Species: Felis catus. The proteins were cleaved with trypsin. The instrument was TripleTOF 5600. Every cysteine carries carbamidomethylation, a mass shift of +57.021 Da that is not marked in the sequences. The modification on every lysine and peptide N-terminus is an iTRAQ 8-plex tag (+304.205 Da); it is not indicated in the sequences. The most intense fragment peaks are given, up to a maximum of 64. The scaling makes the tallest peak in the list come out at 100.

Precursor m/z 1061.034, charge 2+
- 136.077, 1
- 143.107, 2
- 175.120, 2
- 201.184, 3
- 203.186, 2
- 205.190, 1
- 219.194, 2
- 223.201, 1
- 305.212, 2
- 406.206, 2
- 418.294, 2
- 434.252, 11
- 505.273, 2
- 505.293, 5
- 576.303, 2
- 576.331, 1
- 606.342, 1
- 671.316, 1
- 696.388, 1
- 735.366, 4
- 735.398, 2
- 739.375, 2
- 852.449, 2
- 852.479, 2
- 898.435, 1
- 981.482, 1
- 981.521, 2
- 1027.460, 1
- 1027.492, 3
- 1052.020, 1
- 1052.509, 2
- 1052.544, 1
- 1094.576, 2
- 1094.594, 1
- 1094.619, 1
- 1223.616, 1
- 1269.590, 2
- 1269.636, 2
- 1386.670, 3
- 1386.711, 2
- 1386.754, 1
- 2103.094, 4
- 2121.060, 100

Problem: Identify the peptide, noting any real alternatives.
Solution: EATEYEIELYGISSGR
Confidence: 0.99

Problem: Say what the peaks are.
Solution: 136.077: imm(Y); 175.120: y1; 305.212: whole tag; 406.206: y4; 434.252: b1; 505.293: b2; 576.303: y6; 606.342: b3; 735.366: b4; 739.375: y7; 852.449: y8; 898.435: b5; 981.482: y9; 1027.492: b6; 1052.020: parent-H2O 2+; 1052.509: parent-NH3 2+; 1094.576: y10; 1223.616: y11; 1269.636: b8; 1386.670: y12; 2121.060: parent

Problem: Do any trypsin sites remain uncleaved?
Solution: Zero missed sites.